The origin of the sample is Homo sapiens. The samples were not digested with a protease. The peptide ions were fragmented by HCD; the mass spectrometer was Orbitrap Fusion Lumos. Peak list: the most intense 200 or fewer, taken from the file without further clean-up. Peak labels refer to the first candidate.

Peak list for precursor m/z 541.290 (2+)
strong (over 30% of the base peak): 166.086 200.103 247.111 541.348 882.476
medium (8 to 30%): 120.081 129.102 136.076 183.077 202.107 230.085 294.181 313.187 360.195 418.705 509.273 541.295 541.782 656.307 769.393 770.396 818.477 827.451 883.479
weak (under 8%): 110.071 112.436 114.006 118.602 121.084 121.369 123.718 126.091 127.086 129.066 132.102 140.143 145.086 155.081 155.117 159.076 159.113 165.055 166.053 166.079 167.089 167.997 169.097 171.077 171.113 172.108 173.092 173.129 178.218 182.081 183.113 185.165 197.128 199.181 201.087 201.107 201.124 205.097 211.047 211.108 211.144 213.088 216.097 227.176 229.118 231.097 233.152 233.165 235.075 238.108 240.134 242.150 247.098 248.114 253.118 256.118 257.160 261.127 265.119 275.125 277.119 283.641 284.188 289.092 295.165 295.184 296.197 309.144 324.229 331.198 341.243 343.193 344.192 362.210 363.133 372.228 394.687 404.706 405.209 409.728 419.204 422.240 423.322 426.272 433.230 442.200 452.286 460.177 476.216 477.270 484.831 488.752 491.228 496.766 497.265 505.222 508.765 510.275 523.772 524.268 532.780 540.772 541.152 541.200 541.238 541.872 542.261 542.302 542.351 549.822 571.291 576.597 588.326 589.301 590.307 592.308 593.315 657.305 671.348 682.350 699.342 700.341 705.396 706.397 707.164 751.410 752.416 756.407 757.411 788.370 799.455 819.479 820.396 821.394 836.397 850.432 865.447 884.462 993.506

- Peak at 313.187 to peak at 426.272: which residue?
  A difference of 113.085 is observed; it matches leucine or isoleucine (L/I), residue mass 113.084.

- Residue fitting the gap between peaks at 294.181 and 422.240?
  That is a gap of 128.059, so it matches glutamine (Q) (residue mass 128.059).

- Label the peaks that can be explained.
  120.081 [F immonium]; 121.084 [F immonium M+1]; 166.086 [y1]; 167.089 [y1 M+1]; 172.108 [a2]; 183.077 [b2-NH3]; 200.103 [b2]; 201.107 [b2 M+1]; 294.181 [y2]; 295.184 [y2 M+1]; 313.187 [b3]; 344.192 [int. SQK]; 363.133 [int. M[+15.9949]SQ]; 422.240 [y3]; 426.272 [b4]; 433.230 [y7-NH3^2]; 476.216 [int. LM[+15.9949]SQ]; 491.228 [int. M[+15.9949]SQK]; 496.766 [y8-H2O^2]; 497.265 [y8-H2O^2 M+1]; 509.273 [y4]; 510.275 [y4 M+1]; 532.780 [parent-NH3^2]; 592.308 [y5-CH4SO]; 593.315 [y5-CH4SO M+1]; 656.307 [y5]; 657.305 [y5 M+1]; 705.396 [y6-CH4SO]; 706.397 [y6-CH4SO M+1]; 769.393 [y6]; 770.396 [y6 M+1]; 818.477 [y7-CH4SO]; 819.479 [y7-CH4SO M+1]; 865.447 [y7-NH3]; 882.476 [y7]; 883.479 [y7 M+1]; 993.506 [y8-NH3]

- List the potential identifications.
  AQLLM[+15.9949]SQKF
Certainty: 99%
Alternative assignments: none

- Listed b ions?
  b2, b3 and b4.

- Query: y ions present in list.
  y1, y2, y3, y4, y5, y6 and y7.

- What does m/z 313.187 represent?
  m/z 313.187 is assigned as b3, that is, the first 3 residues (AQL), charge 1+.